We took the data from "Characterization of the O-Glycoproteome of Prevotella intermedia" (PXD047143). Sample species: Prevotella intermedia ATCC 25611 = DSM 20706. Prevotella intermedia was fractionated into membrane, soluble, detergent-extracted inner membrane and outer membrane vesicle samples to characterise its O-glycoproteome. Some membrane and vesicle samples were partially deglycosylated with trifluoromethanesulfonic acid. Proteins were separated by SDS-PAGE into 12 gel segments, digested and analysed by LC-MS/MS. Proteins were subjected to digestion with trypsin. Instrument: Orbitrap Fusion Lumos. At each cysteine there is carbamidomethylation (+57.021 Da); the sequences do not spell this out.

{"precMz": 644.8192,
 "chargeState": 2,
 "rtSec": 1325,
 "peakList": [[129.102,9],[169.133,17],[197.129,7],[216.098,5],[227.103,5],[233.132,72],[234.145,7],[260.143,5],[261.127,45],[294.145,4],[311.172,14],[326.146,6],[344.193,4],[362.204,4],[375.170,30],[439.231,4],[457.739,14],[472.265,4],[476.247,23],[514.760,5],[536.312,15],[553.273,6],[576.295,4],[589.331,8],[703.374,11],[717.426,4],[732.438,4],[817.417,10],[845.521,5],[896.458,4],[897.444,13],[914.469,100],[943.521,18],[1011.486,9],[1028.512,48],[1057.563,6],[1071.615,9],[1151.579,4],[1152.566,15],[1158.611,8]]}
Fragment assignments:
* 234.15 = y2 +SK
* 362.20 = y3 +Q
* 476.25 = y4 +N
* 589.33 = y5 +I
* 703.37 = y6 +N
* 817.42 = y7 +N
* 914.47 = y8 +P
* 457.74 = y8^2+
* 1028.51 = y9 +N
* 514.76 = y9^2+
* 261.13 = b2 +M(+15.99)I
* 375.17 = b3 +N
* 129.10 = y1-H2O
* 344.19 = y3-H2O
* 896.46 = y8-H2O
* 897.44 = y8-NH3
* 1011.49 = y9-NH3
* 197.13 = b2-CH4SO
* 311.17 = b3-CH4SO
* 233.13 = a2
* 216.10 = int. QS
* 326.15 = int. NPN
* 439.23 = int. INPN
* 553.27 = int. PNNIN
Proposed sequence: M(+15.99)INPNNINQSK
Reliability: 99%
PTMs: oxidation on M1
Molecular formula: C52H89N17O19S
Precursor error: -0.2 ppm
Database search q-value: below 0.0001
Species: Prevotella intermedia
Neutral mass: 1287.624 Da
Residues the ladder does not order: M1-I2, S10-K11